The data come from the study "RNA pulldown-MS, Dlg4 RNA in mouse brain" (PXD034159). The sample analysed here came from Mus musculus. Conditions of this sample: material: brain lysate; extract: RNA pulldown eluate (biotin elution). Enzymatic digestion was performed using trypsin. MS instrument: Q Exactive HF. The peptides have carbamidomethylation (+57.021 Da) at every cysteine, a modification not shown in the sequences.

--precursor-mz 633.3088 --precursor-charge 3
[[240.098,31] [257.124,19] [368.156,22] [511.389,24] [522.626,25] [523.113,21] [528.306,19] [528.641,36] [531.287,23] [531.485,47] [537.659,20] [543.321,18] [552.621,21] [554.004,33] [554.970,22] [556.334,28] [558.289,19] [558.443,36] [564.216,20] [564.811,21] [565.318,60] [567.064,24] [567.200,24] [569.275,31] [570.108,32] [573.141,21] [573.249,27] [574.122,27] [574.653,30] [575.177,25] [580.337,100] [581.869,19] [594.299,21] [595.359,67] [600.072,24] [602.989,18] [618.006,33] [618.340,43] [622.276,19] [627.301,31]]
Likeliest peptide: QQQQQQQQQRPESEK
Confidence in the match: tentative
Also possible: none close
Precursor neutral mass: 1896.905 Da
Labelled peaks:
240.098 b2-NH3
257.124 b2
368.156 b3-NH3
627.301 p-H2O+++